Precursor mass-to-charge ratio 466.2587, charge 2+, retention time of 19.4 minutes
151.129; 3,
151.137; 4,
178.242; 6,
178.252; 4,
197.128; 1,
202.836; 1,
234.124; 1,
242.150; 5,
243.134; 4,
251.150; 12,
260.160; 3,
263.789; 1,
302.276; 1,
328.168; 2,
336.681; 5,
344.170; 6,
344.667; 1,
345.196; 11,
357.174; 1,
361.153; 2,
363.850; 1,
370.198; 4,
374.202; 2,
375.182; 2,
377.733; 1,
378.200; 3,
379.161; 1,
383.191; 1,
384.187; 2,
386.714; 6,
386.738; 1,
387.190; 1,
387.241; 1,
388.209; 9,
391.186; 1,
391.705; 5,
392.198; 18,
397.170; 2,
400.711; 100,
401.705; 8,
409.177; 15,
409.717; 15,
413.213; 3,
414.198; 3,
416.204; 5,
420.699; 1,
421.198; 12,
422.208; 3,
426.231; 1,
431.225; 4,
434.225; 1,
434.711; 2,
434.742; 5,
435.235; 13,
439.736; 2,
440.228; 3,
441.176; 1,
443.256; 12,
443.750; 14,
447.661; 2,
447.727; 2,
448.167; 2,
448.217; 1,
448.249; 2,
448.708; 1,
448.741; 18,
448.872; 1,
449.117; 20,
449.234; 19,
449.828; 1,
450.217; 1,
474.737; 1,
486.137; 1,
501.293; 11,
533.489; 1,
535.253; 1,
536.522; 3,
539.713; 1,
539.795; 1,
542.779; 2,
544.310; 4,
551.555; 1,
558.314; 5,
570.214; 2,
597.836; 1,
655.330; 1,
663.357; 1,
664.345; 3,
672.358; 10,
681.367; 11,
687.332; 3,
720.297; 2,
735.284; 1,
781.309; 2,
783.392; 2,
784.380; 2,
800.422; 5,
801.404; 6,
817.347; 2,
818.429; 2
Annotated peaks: 260.160 y2+, 374.202 y3+, 431.225 y4+, 544.310 y5+, 681.367 y6+, 818.429 y7+, 409.717 y7++, 251.150 b2+, 388.209 b3+, 501.293 b4+, 558.314 b5+, 672.358 b6+, 336.681 b6++, 800.422 b7+, 400.711 b7++, 242.150 y2-H2O+, 243.134 y2-NH3+, 357.174 y3-NH3+, 413.213 y4-H2O+, 414.198 y4-NH3+, 664.345 y6-NH3+, 801.404 y7-NH3+, 370.198 b3-H2O+, 655.330 b6-NH3+, 328.168 b6-NH3++, 783.392 b7-NH3+, 391.705 b7-H2O++, 392.198 b7-NH3++
ID: IHHLGNQL
Posterior probability: 0.99
Bonds covered: 7 of 7
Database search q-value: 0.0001
From protein: Transcription factor IIIB 90 kDa subunit (BRF1, Q92994)
Position in protein: 93-100
Observed mass: 930.503 Da

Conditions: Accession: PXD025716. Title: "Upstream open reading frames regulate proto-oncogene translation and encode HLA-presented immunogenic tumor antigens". Sampled organism(s): Homo sapiens. Sample conditions: material: CD34-enriched hematopoietic progenitor cells from mobilized blood; clinical group: benign (no hematological malignancy); extract: HLA class I peptides (W6/32 immunoaffinity); method: nano-LC-MS/MS, Orbitrap Fusion Lumos, CID, positive. The peptides were measured without protease digestion. For these spectra the fragmentation method was CID.